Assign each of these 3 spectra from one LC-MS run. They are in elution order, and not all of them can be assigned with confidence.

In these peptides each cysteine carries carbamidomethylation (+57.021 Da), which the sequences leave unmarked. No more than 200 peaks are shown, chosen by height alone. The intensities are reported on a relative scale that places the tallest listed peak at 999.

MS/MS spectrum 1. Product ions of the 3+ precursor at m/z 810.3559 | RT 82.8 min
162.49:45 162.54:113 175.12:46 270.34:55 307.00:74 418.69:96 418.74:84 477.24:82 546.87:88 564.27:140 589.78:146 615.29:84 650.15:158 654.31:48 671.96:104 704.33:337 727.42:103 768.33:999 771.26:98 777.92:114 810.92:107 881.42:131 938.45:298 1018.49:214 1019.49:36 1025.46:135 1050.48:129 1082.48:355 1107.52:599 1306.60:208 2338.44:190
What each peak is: 175.12 -> y1; 477.24 -> y4; 564.27 -> y5; 768.33 -> y7; 881.42 -> y8; 938.45 -> y9; 1025.46 -> y10; 1082.48 -> y11; 704.33 -> y7-CH4SO; 1018.49 -> y11-CH4SO; 1050.48 -> b11-H3PO4; 1107.52 -> b12-H3PO4; 589.78 -> b13-H3PO4++; 1306.60 -> b15-H3PO4; 1019.49 -> y11-CH4SO M+1
Best match: S(+79.97)TGALHAPDAFGAAGSGLGM(+15.99)SQSSR
Certainty: 55%
Next best: ST(+79.97)GALHAPDAFGAAGSGLGM(+15.99)SQSSR [30%]
The doubt is over which residue is modified.

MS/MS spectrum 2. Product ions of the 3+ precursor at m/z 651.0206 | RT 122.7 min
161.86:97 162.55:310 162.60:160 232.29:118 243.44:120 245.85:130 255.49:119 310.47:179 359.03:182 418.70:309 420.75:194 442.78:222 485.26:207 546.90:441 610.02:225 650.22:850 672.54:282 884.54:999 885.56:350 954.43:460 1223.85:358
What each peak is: 884.54 -> y8; 442.78 -> y8++; 954.43 -> b9; 485.26 -> b10-H3PO4++
Best match: KTS(+79.97)ITTGANIPIITELAK
Certainty: 15%
Next best: KTSIT(+79.97)TGANIPIITELAK [15%]; KT(+79.97)SITTGANIPIITELAK [15%]; KTSITT(+79.97)GANIPIITELAK [15%]
The doubt is over which residue is modified.

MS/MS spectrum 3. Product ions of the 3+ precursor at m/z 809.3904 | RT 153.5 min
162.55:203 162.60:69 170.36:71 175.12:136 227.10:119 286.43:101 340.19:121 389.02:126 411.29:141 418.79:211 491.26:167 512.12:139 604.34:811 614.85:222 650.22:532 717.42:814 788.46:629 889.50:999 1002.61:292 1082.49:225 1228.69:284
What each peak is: 175.12 -> y1; 491.26 -> y4; 604.34 -> y5; 717.42 -> y6; 788.46 -> y7; 889.50 -> y8; 1002.61 -> y9; 1228.69 -> y11; 614.85 -> y11++; 227.10 -> int(PE); 340.19 -> int(PEL)
Best match: VPKPSFDEMS(+79.97)PELTALLQSTR
Certainty: 65%
Next best: VPKPS(+79.97)FDEMSPELTALLQSTR [25%]
The doubt is over which residue is modified.

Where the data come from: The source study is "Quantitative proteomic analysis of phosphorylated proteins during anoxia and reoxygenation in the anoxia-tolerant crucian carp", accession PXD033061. In terms of species, the sample is from Carassius carassius. Conditions of this sample: material: brain; extract: phosphopeptides (TiO2 enrichment). The sample was digested using trypsin. Acquired on Q Exactive.